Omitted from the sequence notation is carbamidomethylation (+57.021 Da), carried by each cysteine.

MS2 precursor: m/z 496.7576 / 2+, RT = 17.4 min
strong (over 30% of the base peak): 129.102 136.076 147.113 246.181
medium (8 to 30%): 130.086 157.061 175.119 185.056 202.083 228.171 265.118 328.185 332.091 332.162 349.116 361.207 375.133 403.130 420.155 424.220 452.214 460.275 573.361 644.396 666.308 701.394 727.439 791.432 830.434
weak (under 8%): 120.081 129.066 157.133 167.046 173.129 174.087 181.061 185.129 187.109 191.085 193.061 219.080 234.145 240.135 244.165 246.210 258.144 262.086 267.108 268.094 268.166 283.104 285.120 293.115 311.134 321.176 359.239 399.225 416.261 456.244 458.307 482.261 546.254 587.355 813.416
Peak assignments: y1 +K 147.113; y2 +V 246.181; y3 +D 361.207; y4 +V 460.275; y5 +I 573.361; y6 +A 644.396; y7 +M[+15.9949] 791.432; b2 +SN 202.083; b3 +M[+15.9949] 349.116; b4 +A 420.155; y1-H2O 129.102; y1-NH3 130.086; y2-H2O 228.171; y7-CH4SO 727.439; b2-NH3 185.056; b3-CH4SO 285.120; b3-NH3 332.091; b4-NH3 403.130; a2 174.087; int(AI-CO) 157.133; int(AI) 185.129; int(M[+15.9949]A-CO) 191.085; int(M[+15.9949]A) 219.080; int(NM[+15.9949]) 262.086; int(IVD) 328.185; int(M[+15.9949]AI) 332.162; int(AIVD) 399.225
Peptide: SNM[+15.9949]AIVDVK 99%
Modifications: oxidation on M3
Elemental formula: C41H73N11O15S
Monoisotopic mass: 991.5008 Da
Intensity explained: 68%
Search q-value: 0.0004
Cleavage: one end was not made by the enzyme
Order taken from the database: S1-N2

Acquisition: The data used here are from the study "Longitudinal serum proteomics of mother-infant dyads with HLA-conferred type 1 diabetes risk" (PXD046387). In terms of species, the sample is from Homo sapiens. Experimental condition: material: serum; clinical group: HLA-conferred type 1 diabetes risk. The digest was prepared with trypsin. Instrument used: Q Exactive HF. Fragmentation used: HCD.